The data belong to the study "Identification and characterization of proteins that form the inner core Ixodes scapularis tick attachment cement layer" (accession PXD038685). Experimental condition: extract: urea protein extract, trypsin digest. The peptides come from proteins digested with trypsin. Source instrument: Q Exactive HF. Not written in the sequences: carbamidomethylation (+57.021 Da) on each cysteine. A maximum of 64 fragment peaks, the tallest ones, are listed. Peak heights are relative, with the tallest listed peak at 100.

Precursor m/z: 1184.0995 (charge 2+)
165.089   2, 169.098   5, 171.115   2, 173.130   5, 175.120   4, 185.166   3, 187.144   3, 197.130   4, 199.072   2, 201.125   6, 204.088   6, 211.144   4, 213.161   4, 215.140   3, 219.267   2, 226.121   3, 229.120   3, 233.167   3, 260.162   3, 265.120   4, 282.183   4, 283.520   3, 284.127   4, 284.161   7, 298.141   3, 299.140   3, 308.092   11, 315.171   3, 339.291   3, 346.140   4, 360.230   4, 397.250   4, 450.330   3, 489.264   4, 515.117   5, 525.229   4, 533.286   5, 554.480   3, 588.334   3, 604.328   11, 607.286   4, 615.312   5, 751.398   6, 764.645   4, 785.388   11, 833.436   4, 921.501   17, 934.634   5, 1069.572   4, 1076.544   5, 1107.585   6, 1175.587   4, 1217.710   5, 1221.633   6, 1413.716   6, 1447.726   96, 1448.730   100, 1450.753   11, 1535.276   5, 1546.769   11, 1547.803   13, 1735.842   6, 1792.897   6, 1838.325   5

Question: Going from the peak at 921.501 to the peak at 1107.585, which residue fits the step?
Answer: A difference of 186.084 is observed; it matches tryptophan (W), residue mass 186.079.

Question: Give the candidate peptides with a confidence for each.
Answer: VIFSEGSTVPENWGLFANMLR, very high, 99%

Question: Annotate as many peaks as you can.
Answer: y1 175.120; a2 185.166; b2 213.161; b3 360.230; y4 533.286; y5 604.328; b6-H2O 615.312; y6 751.398; y8 921.501; y9 1107.585; parent-NH3++ 1175.587; y10 1221.633; y12 1447.726; y12 M+1 1448.730

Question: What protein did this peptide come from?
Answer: Putative conserved secreted protein (A0A4D5RS57, Ixodes scapularis), residues 112 to 132; number of other genes with the same peptide: 1.